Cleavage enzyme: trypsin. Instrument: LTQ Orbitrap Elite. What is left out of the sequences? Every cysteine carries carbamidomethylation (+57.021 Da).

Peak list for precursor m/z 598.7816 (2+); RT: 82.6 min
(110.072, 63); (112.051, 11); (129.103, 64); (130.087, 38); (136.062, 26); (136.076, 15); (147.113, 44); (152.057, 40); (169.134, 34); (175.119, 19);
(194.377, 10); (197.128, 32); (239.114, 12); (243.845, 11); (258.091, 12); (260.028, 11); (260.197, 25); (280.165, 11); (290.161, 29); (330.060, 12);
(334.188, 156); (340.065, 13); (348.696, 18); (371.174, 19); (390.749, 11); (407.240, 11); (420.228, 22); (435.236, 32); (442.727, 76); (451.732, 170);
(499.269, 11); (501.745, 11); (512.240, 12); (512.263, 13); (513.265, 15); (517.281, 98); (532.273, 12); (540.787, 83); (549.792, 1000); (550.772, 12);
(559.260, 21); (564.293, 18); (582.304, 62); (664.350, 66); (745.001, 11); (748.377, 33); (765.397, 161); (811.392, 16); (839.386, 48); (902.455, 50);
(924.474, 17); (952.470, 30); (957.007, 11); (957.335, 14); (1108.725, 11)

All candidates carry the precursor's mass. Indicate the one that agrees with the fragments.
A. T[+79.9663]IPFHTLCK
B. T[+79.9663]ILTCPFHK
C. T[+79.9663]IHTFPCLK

C

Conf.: near certain
Peak identities: 549.792 precursor-H3PO4(2+); 451.732 y7(2+); 765.397 y6; 334.188 b3-H3PO4; 517.281 y4; 442.727 y7-H2O(2+); 664.350 y5; 129.103 y1-H2O; 110.072 H immonium; 582.304 b5-H3PO4; 902.455 y7; 839.386 b7-H3PO4; 147.113 y1; 130.087 y1-NH3; 748.377 y6-NH3; 435.236 b4-H3PO4; 197.128 b2-H3PO4; 952.470 b8-H3PO4; 260.197 y2; 420.228 y3; 371.174 internal-PCL; 239.114 internal-HT; 258.091 internal-PC; 499.269 y8-H2O(2+)